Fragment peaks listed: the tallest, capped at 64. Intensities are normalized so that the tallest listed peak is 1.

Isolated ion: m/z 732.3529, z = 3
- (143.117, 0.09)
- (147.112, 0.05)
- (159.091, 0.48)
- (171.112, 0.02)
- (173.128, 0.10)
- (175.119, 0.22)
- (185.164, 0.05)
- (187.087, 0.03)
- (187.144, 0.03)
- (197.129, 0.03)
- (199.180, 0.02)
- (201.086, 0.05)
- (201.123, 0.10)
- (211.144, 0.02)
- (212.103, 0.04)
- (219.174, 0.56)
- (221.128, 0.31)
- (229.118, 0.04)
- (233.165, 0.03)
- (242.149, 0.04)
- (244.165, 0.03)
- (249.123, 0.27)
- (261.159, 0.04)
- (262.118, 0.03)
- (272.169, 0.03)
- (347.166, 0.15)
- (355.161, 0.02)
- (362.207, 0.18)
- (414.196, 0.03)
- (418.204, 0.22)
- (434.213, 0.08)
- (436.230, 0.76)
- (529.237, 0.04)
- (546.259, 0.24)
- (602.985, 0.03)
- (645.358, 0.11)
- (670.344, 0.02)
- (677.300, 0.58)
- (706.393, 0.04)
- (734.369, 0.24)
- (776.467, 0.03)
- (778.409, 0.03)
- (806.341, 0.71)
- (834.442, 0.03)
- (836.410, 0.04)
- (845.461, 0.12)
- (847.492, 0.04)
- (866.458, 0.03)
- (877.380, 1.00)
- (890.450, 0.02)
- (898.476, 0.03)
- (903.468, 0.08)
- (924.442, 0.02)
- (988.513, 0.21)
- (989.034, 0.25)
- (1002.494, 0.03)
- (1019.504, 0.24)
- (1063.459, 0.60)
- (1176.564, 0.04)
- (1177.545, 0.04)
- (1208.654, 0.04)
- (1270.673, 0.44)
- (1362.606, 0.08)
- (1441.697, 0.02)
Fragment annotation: {"877.380": "y8", "806.341": "y7", "1063.459": "y9", "677.300": "y6", "159.091": "W immonium", "221.128": "a2", "249.123": "b2", "1019.504": "b10", "546.259": "y5", "734.369": "b7", "418.204": "y4", "175.119": "y1", "362.207": "b3", "347.166": "y3", "201.123": "int. VE-CO", "1362.606": "y12", "201.086": "int. AE", "529.237": "y5-NH3", "229.118": "int. VE", "261.159": "int. FL", "233.165": "int. FL-CO", "890.450": "b9"}
Likeliest peptide: TFLVESGVGELWAEMQAGDR (very high, 99%)
Modifications: none | Formula: C96H147N25O32S | Bonds covered: 14 of 19 | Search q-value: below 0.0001 | Species: Homo sapiens | Observed mass: 2194.037 Da

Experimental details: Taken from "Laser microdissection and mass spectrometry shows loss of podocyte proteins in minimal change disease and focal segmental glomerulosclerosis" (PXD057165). Taxon: Homo sapiens. Sample conditions: material: kidney glomeruli (laser-microdissected, FFPE biopsy); clinical group: membranous nephropathy. For digestion, trypsin was used. The peptides were measured on Q Exactive.